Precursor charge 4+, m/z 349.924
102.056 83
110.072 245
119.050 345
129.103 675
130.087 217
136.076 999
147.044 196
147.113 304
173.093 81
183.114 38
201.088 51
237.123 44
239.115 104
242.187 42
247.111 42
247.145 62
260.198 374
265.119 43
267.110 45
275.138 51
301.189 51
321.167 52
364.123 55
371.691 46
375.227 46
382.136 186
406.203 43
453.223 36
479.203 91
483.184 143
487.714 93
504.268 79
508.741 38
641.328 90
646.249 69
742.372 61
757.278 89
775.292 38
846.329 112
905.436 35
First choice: YKAEYTHEDLK
Confidence: 0.99
PTMs: none; Theoretical neutral mass: 1395.6670 Da; Cleavages seen: 7 of 10; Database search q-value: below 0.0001; Protein: 14-3-3 domain-containing protein (DPMN_189858, A0A9D4IB75); Residues: 135-145; Order not fixed by the main ion series: Y1-E4
Peak assignments: 102.056 is immonium E | 110.072 is immonium H | 129.103 is y1-H2O | 130.087 is y1-NH3 | 136.076 is immonium Y | 147.113 is y1 | 173.093 is internal AE-CO | 201.088 is internal AE | 237.123 is internal YT-CO | 239.115 is internal TH | 242.187 is y2-H2O | 247.111 is internal YT-H2O | 260.198 is y2 | 265.119 is internal YT | 267.110 is internal HE | 275.138 is b2-NH3 | 321.167 is y5++ | 371.691 is y6++ | 375.227 is y3 | 382.136 is internal HED | 453.223 is y7++ | 483.184 is internal THED | 504.268 is y4 | 508.741 is y8-H2O++ | 641.328 is y5 | 742.372 is y6 | 905.436 is y7

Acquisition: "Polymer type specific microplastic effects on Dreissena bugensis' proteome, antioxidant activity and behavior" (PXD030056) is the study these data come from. The biological material was derived from Dreissena rostriformis bugensis. Sample details: material: digestive gland. The protease used was trypsin. Instrument of acquisition: Q Exactive HF-X.